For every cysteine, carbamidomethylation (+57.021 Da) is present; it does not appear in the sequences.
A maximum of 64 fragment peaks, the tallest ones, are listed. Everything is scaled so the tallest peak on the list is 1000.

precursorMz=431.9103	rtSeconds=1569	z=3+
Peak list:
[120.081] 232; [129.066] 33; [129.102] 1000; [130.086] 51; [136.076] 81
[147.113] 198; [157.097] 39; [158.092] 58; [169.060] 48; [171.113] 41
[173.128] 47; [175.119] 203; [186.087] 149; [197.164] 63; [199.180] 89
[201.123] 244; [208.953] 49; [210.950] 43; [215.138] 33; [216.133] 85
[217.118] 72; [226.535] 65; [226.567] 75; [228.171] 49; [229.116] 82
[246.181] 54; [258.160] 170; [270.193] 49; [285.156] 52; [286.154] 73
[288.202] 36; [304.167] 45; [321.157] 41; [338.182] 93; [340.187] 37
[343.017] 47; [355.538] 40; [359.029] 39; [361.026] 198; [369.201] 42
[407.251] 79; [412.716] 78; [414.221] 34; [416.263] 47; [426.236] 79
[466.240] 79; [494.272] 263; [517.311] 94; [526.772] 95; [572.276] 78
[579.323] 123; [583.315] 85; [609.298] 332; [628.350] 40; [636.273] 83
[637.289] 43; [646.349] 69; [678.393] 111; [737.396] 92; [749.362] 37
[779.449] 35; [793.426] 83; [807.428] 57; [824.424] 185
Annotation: {"609.298": "y5", "494.272": "y4", "175.119": "y1", "824.424": "y7", "526.772": "y9++", "338.182": "y2", "737.396": "y6", "583.315": "y10++", "136.076": "immonium Y", "426.236": "precursor-NH3+++", "412.716": "y7++", "158.092": "y1-NH3", "369.201": "y6++", "321.157": "y2-NH3", "340.187": "b3-NH3"}
Leading candidate: KLDISKDGVYR 0.99
Mods: none; Chemical formula: C57H96N16O18; Error: +0.2 ppm; Bonds covered: 8 of 10; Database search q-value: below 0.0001; From protein: Uncharacterized protein (Ferpe_0954, H9UC21); Protein positions: 107-117; Observed mass: 1292.709 Da; Residues whose order the peaks leave open: D3-I4, G8-V9

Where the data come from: Organism(s): Fervidobacterium pennivorans DSM 9078. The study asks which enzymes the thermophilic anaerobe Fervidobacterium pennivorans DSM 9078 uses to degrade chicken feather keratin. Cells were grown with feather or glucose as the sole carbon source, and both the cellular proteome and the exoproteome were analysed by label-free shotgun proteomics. Peptides were generated by digestion with trypsin. What were the spectra measured on? Orbitrap Exploris 480.